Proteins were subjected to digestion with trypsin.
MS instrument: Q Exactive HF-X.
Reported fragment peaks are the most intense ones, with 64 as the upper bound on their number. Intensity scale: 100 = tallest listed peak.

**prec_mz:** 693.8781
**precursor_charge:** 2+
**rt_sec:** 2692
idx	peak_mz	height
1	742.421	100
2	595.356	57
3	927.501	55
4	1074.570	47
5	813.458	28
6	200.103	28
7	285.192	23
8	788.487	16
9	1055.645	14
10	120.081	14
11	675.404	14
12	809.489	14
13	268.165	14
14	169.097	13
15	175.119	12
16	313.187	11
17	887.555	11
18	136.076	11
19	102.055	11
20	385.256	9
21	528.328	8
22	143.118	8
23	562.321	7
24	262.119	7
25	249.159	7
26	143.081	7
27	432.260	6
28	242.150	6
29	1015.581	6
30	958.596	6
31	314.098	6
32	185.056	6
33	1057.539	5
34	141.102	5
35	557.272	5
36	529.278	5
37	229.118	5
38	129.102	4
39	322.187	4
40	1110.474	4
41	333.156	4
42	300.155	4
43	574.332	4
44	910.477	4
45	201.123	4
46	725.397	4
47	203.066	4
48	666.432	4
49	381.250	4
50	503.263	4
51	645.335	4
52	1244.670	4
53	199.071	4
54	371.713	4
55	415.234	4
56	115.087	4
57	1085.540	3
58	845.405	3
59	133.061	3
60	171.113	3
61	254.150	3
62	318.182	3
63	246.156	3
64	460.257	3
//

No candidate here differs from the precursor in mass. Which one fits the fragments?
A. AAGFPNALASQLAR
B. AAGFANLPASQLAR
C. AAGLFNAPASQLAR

Chosen: C (AAGLFNAPASQLAR). Matched b and y fragment ions: 6 for A, 9 for B and 14 for C.

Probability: 99%
Identified fragments: 742.42 = y7; 927.50 = y9; 1074.57 = y10; 813.46 = y8; 200.10 = b3; 285.19 = a4; 120.08 = imm F; 169.10 = int(AP); 175.12 = y1; 313.19 = b4; 143.12 = int(GL-CO); 262.12 = int(FN); 143.08 = b2; 432.26 = a5; 242.15 = int(QL); 1057.54 = y10-NH3; 141.10 = int(AP-CO); 557.27 = b6-NH3; 529.28 = y10-NH3^2; 333.16 = int(FNA); 574.33 = y5; 910.48 = y9-NH3; 725.40 = y7-NH3; 645.34 = b7; 1244.67 = y12; 371.71 = y7^2; 115.09 = a2; 171.11 = int(GL); 318.18 = int(GLF); 246.16 = y2; 460.26 = b5
Further peaks fit a co-eluting peptide: DSEPAVILTTAAAK (2+), giving 203.07 = b2; 562.32 = y6; 675.40 = y7; 788.49 = y8; 887.56 = y9; 958.60 = y10; 1055.65 = y11